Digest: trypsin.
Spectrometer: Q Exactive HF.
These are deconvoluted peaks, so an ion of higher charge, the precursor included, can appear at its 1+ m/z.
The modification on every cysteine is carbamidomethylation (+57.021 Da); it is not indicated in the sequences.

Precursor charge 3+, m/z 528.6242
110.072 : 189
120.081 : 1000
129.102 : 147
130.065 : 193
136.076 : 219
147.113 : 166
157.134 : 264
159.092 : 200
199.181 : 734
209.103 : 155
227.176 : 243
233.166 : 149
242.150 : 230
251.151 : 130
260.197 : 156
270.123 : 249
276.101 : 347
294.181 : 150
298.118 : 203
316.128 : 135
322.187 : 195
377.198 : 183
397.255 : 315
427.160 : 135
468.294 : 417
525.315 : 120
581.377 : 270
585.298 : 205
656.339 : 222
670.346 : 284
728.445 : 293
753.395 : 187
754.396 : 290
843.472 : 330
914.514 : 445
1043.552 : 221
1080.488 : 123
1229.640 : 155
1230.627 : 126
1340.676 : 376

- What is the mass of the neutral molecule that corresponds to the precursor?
  Multiplying (m/z − 1.00728) by 3 gives a neutral mass of 1582.851 Da.

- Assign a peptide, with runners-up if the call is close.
  ILQWEADFLAHLK 0.99

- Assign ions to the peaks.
  147.113 -> y1, 260.197 -> y2, 397.255 -> y3, 468.294 -> y4, 581.377 -> y5, 728.445 -> y6, 843.472 -> y7, 914.514 -> y8, 1043.552 -> y9, 1229.640 -> y10, 227.176 -> b2, 129.102 -> y1-H2O, 1340.676 -> y11-NH3, 199.181 -> a2, 209.103 -> int(AH), 242.150 -> int(LQ), 251.151 -> int(HL), 298.118 -> int(WE-H2O), 316.128 -> int(WE), 322.187 -> int(LAH), 110.072 -> Imm-H, 120.081 -> Imm-F, 159.092 -> Imm-W

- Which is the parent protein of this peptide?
  ATP synthase subunit alpha (SMACR_05959, A0A8S8ZW40), residues 502 to 514.

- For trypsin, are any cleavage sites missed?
  None present.